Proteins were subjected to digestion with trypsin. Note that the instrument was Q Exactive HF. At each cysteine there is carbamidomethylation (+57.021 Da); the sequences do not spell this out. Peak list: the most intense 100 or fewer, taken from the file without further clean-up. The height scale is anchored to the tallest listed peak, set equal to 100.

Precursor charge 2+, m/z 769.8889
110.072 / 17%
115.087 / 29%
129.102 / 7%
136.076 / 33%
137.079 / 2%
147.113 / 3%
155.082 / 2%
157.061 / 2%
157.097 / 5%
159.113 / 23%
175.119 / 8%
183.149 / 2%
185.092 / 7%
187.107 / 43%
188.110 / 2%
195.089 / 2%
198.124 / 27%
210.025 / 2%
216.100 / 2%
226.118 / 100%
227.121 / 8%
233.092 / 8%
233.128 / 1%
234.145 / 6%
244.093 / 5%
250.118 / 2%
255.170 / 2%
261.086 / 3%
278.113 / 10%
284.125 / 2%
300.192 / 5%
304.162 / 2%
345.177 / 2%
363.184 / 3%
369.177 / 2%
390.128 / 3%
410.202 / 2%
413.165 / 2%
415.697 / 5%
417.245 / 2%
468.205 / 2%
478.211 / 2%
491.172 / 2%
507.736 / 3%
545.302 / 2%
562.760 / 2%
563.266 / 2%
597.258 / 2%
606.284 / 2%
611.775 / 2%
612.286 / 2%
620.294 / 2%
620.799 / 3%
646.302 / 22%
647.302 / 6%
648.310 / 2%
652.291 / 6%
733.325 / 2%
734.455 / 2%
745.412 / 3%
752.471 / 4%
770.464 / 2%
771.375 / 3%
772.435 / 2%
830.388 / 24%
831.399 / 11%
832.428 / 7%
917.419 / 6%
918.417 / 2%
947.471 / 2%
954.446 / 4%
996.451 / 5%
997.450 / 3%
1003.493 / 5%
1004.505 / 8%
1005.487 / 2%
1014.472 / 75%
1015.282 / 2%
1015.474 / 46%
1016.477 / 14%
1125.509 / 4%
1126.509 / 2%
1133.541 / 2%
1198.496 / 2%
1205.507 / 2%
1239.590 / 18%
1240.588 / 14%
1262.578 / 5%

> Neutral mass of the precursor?
Neutral mass = 2 × (m/z − 1.00728) = 1537.763 Da.

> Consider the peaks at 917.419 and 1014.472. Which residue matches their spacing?
The difference is 97.053, which corresponds to proline (P), residue mass 97.053.

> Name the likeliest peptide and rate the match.
SVIPQPSPSPADESK
Probability correct: 0.99

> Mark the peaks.
147.113 y1; 234.145 y2; 363.184 y3; 478.211 y4; 646.302 y6; 830.388 y8; 415.697 y8++; 917.419 y9; 1014.472 y10; 507.736 y10++; 1239.590 y12; 620.294 y12++; 187.107 b2; 300.192 b3; 129.102 y1-H2O; 345.177 y3-H2O; 1125.509 y11-NH3; 562.760 y11-H2O++; 159.113 a2; 157.097 PS-CO internal; 185.092 PS internal; 198.124 PQ-CO internal; 226.118 PQ internal; 284.125 PAD internal; 369.177 PSPS internal; 410.202 PQPS internal; 413.165 PADE internal; 468.205 PSPAD internal; 188.110 b2 iso1; 227.121 PQ internal iso1; 563.266 y11-H2O++ iso1; 620.799 y12++ iso1; 647.302 y6 iso1; 648.310 y6 iso2; 918.417 y9 iso1; 1015.474 y10 iso1; 1016.477 y10 iso2; 1126.509 y11-NH3 iso1; 1240.588 y12 iso1

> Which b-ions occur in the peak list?
b2 and b3.